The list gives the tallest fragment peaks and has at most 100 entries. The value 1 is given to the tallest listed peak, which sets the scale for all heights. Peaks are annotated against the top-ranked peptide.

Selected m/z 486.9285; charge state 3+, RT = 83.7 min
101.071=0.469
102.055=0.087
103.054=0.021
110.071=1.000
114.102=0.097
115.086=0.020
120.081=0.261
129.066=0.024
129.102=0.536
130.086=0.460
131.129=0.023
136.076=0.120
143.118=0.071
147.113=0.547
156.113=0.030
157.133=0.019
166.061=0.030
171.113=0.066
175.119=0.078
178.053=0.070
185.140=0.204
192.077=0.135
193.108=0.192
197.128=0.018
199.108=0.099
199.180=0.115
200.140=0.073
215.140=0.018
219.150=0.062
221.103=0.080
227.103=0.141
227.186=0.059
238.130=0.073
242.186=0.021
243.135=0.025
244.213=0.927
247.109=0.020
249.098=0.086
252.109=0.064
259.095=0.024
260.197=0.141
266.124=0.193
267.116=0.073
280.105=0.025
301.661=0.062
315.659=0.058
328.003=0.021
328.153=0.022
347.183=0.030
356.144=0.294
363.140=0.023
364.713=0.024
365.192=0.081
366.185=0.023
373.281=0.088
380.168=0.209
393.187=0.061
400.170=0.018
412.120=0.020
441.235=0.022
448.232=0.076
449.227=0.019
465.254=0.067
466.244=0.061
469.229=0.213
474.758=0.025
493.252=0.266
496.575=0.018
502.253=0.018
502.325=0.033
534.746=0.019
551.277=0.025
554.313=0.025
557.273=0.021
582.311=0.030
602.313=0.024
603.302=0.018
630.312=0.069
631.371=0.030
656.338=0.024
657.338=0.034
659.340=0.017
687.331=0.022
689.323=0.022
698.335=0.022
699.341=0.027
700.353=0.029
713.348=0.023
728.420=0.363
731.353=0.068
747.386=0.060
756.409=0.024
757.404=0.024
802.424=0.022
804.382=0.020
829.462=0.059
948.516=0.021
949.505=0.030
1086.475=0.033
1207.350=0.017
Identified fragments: 147.113 y1 +K; 260.197 y2 +L; 373.281 y3 +L; 502.325 y4 +E; 631.371 y5 +E; 728.420 y6 +P; 364.713 y6++; 829.462 y7 +T; 129.066 b1 +[+57.0215]-A; 266.124 b2 +H; 380.168 b3 +N; 493.252 b4 +I; 630.312 b5 +H; 315.659 b5++; 731.353 b6 +T; 366.185 b6++; 129.102 y1-H2O; 130.086 y1-NH3; 242.186 y2-H2O; 948.516 y8-H2O; 949.505 y8-NH3; 474.758 y8-H2O++; 363.140 b3-NH3; 713.348 b6-H2O; 534.746 b9-H2O++; 101.071 a1; 238.130 a2; 465.254 a4; 602.313 a5; 171.113 TP-CO internal; 199.108 TP internal; 215.140 EL-CO internal; 227.103 PE internal; 243.135 EL internal; 252.109 HN internal; 259.095 EE internal; 328.153 TPE internal; 356.144 PEE internal; 365.192 HNI internal; 466.244 NIHT internal; 469.229 PEEL internal; 502.253 HNIH internal; 582.311 PEELL internal; 102.055 Imm-E; 110.071 Imm-H
Proposed sequence: [+57.0215]-AHNIHTPEELLK
Probability correct: 60%
Next best: AH[+57.0215]NIHTPEELLK 30%; another sequence or form 10%
Protein match: Elongation factor Ts (tsf, A0ABD4B6P7)
Location: 104-115

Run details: Recorded for this sample: organism: Helicobacter pylori. Enzyme: trypsin.